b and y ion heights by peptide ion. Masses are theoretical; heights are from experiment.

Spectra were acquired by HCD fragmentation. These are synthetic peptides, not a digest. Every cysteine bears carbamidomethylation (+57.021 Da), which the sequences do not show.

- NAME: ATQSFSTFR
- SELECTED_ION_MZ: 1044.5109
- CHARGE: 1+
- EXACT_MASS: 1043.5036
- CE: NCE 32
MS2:
175.12/1.00 <y1>
301.15/0.10 <b3>
322.19/0.19 <y2>
388.18/0.40 <b4>
423.24/0.11 <y3>
510.27/0.20 <y4>
535.25/0.17 <b5>
622.28/0.16 <b6>
657.34/0.21 <y5>
744.37/0.14 <y6>
872.43/0.15 <y7>

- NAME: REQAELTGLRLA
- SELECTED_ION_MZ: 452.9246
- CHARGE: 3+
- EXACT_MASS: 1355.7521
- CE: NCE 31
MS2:
203.14/0.01 <y2>
207.61/0.03 <b3(2+)>
236.67/0.01 <y4(2+)>
243.13/0.02 <b4(2+)>
265.18/0.01 <y5(2+)>
286.15/0.05 <b2>
307.65/0.02 <b5(2+)>
315.70/0.04 <y6(2+)>
359.24/0.06 <y3>
372.24/0.01 <y7(2+)>
414.21/0.23 <b3>
414.71/0.05 <b7(2+)>
472.32/0.15 <y4>
485.25/0.40 <b4>
529.35/0.70 <y5>
577.82/0.02 <b10(2+)>
614.29/1.00 <b5>
630.39/0.71 <y6>
634.36/0.01 <b11(2+)>
727.37/0.23 <b6>
743.48/0.19 <y7>
828.42/0.01 <b7>
872.52/0.02 <y8>
885.44/0.01 <b8>

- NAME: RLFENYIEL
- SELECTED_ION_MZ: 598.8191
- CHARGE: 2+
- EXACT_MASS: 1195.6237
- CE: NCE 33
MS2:
132.10/0.20 <y1>
261.14/0.05 <y2>
270.19/0.02 <b2>
273.66/0.01 <b4(2+)>
330.68/0.01 <b5(2+)>
374.23/0.01 <y3>
412.21/0.02 <b6(2+)>
417.26/0.05 <b3>
546.30/0.09 <b4>
660.35/0.62 <b5>
823.41/1.00 <b6>
936.49/0.40 <b7>
1065.54/0.26 <b8>

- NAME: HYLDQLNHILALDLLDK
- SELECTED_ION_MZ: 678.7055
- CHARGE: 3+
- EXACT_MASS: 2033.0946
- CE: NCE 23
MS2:
147.11/0.12 <y1>
262.14/0.12 <y2>
301.13/0.23 <b2>
375.22/0.04 <y3>
488.31/0.15 <y4>
511.25/0.52 <b8(2+)>
529.24/0.20 <b4>
567.79/1.00 <b9(2+)>
575.85/0.11 <y10(2+)>
603.33/0.03 <y5>
624.33/0.32 <b10(2+)>
659.85/0.17 <b11(2+)>
716.42/0.13 <y6>
753.44/0.25 <y13(2+)>
773.90/0.42 <b13(2+)>
787.46/0.21 <y7>
810.95/0.05 <y14(2+)>
830.45/0.12 <b14(2+)>
867.49/0.54 <y15(2+)>
884.43/0.13 <b7>
886.99/0.11 <b15(2+)>
900.54/0.68 <y8>
944.50/0.14 <b16(2+)>
949.03/0.43 <y16(2+)>
1013.62/0.18 <y9>
1021.48/0.04 <b8>

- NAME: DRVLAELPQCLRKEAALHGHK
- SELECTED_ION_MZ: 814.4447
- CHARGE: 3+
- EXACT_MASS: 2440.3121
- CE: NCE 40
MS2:
147.11/0.41 <y1>
272.14/0.48 <b2>
284.17/0.76 <y2>
341.19/0.61 <y3>
371.20/0.08 <b3>
478.25/0.20 <y4>
484.29/0.13 <b4>
555.32/0.21 <b5>
684.37/1.00 <b6>
726.39/0.14 <b12(2+)>
733.41/0.14 <y7>
790.44/0.12 <b13(2+)>
797.45/0.70 <b7>
890.48/0.14 <b15(2+)>
926.00/0.16 <b16(2+)>
982.54/0.13 <b17(2+)>
1022.56/0.18 <b9>
1051.07/0.10 <b18(2+)>
1079.58/0.19 <b19(2+)>

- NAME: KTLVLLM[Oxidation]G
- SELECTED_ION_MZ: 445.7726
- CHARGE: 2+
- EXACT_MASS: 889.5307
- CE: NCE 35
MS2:
223.07/1.00 <y2>
230.15/0.08 <b2>
278.20/0.01 <b5(2+)>
334.74/0.01 <b6(2+)>
336.16/0.23 <y3>
343.23/0.12 <b3>
442.30/0.31 <b4>
449.24/0.05 <y4>
548.31/0.01 <y5>
555.39/0.95 <b5>
668.47/0.75 <b6>

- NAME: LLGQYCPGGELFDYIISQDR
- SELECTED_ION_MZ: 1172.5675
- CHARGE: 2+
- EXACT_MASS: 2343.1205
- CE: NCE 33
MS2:
175.12/0.24 <y1>
227.18/0.35 <b2>
284.20/0.07 <b3>
290.15/0.09 <y2>
412.26/0.23 <b4>
418.20/0.08 <y3>
505.24/0.67 <y4>
575.32/0.17 <b5>
618.32/0.48 <y5>
731.40/0.22 <y6>
735.35/0.09 <b6>
805.40/0.26 <y14(2+)>
885.41/0.10 <y15(2+)>
894.47/0.68 <y7>
1009.49/0.31 <y8>
1075.49/0.05 <b10>
1156.56/0.34 <y9>
1188.57/0.02 <b11>
1269.65/0.28 <y10>
1398.69/0.09 <y11>
1455.71/0.13 <y12>
1512.73/0.13 <y13>
1609.79/1.00 <y14>
1769.82/0.12 <y15>
1932.88/0.02 <y16>

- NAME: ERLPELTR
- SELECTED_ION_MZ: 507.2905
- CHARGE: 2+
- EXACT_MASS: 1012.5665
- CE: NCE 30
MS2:
175.12/0.65 <y1>
276.17/0.03 <y2>
286.15/0.26 <b2>
308.18/0.15 <y5(2+)>
364.72/0.06 <y6(2+)>
389.25/0.27 <y3>
399.24/0.12 <b3>
420.23/0.02 <b7(2+)>
442.77/1.00 <y7(2+)>
496.29/0.02 <b4>
518.29/0.09 <y4>
615.35/0.74 <y5>
625.33/0.35 <b5>
728.43/0.47 <y6>
839.46/0.19 <b7>

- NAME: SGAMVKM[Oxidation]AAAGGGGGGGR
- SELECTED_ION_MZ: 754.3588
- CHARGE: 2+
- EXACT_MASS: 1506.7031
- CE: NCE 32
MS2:
145.06/0.02 <b2>
175.12/0.03 <y1>
216.10/0.50 <b3>
347.14/0.91 <b4>
446.21/0.63 <b5>
460.23/0.04 <y6>
517.25/0.15 <y7>
531.76/0.58 <y13(2+)>
574.27/0.56 <y8>
581.29/0.33 <y14(2+)>
645.31/0.60 <y9>
646.81/0.21 <y15(2+)>
682.33/0.12 <y16(2+)>
716.34/0.68 <y10>
721.34/0.16 <b7>
787.38/0.90 <y11>
792.37/0.15 <b8>
863.41/0.13 <b9>
934.42/1.00 <y12>
1062.51/0.73 <y13>
1161.58/0.16 <y14>

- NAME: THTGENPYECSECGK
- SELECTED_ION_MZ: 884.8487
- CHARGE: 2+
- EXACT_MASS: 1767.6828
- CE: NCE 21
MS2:
204.13/0.09 <y2>
239.11/1.00 <b2>
340.16/0.30 <b3>
364.16/0.17 <y3>
526.23/0.33 <b5>
580.24/0.06 <y5>
640.27/0.63 <b6>
740.27/0.16 <y6>
765.80/0.31 <y13(2+)>
811.80/0.07 <b14(2+)>
834.32/0.23 <y14(2+)>
869.31/0.19 <y7>
900.38/0.12 <b8>
1029.43/0.23 <b9>
1032.38/0.06 <y8>
1129.43/0.66 <y9>
1189.46/0.07 <b10>
1243.47/0.35 <y10>
1372.51/0.09 <y11>
1405.53/0.17 <b12>
1429.54/0.39 <y12>
1530.58/0.95 <y13>
1565.56/0.12 <b13>

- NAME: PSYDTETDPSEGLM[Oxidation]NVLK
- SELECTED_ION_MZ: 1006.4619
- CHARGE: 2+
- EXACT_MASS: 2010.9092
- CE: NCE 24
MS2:
147.11/0.07 <y1>
185.09/0.06 <b2>
260.20/0.11 <y2>
348.16/0.08 <b3>
359.27/0.02 <y3>
463.18/0.33 <b4>
473.31/0.06 <y4>
564.23/0.10 <b5>
620.34/0.05 <y5>
693.27/0.20 <b6>
775.37/0.02 <y14(2+)>
790.45/0.13 <y7>
794.32/0.12 <b7>
909.35/0.81 <b8>
914.42/0.08 <y16(2+)>
919.49/0.05 <y8>
1093.43/0.02 <b10>
1103.58/1.00 <y10>
1218.60/0.22 <y11>
1222.47/0.05 <b11>
1319.65/0.24 <y12>
1392.58/0.03 <b13>
1448.69/0.08 <y13>
1549.74/0.09 <y14>
1664.77/0.05 <y15>
1752.73/0.03 <b16>
1865.81/0.02 <b17>

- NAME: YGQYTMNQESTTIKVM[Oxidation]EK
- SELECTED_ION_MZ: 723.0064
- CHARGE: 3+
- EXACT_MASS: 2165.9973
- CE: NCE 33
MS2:
147.11/0.75 <y1>
221.09/0.47 <b2>
276.16/0.10 <y2>
349.15/1.00 <b3>
423.19/0.34 <y3>
512.21/0.09 <b4>
522.26/0.32 <y4>
650.35/0.70 <y5>
712.36/0.50 <y12(2+)>
763.44/0.31 <y6>
777.88/0.36 <y13(2+)>
828.40/0.65 <y14(2+)>
864.49/0.18 <y7>
909.93/0.51 <y15(2+)>
1002.47/0.12 <y17(2+)>
1052.57/0.36 <y9>
1181.61/0.16 <y10>

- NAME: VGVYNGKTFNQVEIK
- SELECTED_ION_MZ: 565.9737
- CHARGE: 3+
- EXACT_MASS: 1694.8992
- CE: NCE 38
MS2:
147.11/1.00 <y1>
157.10/0.59 <b2>
256.17/0.21 <b3>
260.20/0.73 <y2>
389.24/0.31 <y3>
488.31/0.19 <y4>
553.81/0.10 <y9(2+)>
582.32/0.17 <y10(2+)>
590.29/0.09 <b6>
616.37/0.13 <y5>
639.35/0.22 <y11(2+)>
720.88/0.19 <y12(2+)>
730.41/0.27 <y6>
775.40/0.06 <b14(2+)>
798.92/0.16 <y14(2+)>
877.48/0.34 <y7>
978.53/0.60 <y8>
1106.62/0.09 <y9>
1163.64/0.19 <y10>
1277.68/0.08 <y11>